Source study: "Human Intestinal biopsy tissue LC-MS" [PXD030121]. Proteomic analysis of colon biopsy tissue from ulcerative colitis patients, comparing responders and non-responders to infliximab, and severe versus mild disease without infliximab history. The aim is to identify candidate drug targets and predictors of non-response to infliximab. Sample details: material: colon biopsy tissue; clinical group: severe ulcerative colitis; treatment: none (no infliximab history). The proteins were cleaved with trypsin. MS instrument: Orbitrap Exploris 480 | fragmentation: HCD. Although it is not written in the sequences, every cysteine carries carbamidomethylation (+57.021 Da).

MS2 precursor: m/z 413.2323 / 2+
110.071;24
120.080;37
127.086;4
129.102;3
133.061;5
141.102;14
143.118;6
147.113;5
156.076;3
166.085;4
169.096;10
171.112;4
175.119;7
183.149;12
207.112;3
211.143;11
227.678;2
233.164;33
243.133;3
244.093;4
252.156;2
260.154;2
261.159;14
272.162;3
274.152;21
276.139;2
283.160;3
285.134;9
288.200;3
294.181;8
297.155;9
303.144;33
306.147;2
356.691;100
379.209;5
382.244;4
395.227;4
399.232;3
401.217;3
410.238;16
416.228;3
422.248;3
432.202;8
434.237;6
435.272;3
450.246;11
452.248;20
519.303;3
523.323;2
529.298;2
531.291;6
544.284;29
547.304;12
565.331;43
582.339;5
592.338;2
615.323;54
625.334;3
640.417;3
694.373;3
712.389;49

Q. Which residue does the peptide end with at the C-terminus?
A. Phenylalanine (F).

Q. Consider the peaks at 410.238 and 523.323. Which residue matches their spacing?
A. Gap: 113.085 | Match: leucine or isoleucine (L/I) | Residue mass: 113.084

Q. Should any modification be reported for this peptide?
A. Nope.

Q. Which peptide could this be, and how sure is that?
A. LPAGAIHF - very strong, 99%

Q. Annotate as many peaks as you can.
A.
  110.07 Imm-H
  120.08 Imm-F
  141.10 int(PA-CO)
  166.09 y(1)
  169.10 int(PA)
  183.15 a(2)
  211.14 b(2)
  285.13 y(2)-H2O
  297.16 int(PAGA)
  303.14 y(2)
  356.69 y(7)^2+
  379.21 int(GAIH)
  382.24 a(5)
  410.24 b(5)
  416.23 y(3)
  523.32 b(6)
  544.28 y(5)
  615.32 y(6)

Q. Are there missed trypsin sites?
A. Missed sites: 0.

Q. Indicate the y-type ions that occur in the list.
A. y1, y2, y3, y5, y6 and y7.

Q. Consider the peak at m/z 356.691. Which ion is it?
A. That peak, m/z 356.691, is y(7)^2+: the last 7 residues (PAGAIHF), charge 2+.

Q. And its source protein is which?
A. Protein OS-9 (OS9, Q13438), residues 75 to 82.